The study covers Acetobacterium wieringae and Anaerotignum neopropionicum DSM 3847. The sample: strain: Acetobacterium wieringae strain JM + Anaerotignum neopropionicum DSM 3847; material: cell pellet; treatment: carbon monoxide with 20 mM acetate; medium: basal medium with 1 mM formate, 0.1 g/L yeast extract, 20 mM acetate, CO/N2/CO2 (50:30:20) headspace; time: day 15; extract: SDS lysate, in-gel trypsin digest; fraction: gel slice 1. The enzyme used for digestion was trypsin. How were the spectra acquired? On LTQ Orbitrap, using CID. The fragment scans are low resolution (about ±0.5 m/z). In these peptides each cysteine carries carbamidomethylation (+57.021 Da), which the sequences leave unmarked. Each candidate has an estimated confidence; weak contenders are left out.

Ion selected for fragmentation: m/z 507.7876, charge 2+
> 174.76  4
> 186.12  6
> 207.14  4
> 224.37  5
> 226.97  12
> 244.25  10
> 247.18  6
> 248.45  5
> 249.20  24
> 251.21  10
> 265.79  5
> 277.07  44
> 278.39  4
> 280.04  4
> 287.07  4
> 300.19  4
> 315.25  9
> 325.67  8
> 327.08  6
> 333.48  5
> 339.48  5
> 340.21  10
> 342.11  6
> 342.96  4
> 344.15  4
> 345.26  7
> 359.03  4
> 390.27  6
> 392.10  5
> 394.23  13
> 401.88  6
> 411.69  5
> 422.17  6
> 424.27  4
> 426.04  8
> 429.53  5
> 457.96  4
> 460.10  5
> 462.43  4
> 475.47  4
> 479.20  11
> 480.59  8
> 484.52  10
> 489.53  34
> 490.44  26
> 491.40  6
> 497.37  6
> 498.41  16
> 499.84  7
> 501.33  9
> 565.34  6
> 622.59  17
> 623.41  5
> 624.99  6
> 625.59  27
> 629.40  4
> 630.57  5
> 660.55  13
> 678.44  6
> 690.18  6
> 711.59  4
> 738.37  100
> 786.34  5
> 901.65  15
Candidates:
* LYIYFAPK | near certain
Calculated mass: 1013.5586 Da | Taxon: Anaerotignum neopropionicum | Order taken from the database: P7-K8
Ions assigned: 244.25 y2, 315.25 y3, 462.43 y4, 625.59 y5, 738.37 y6, 901.65 y7, 277.07 b2, 390.27 b3, 249.20 a2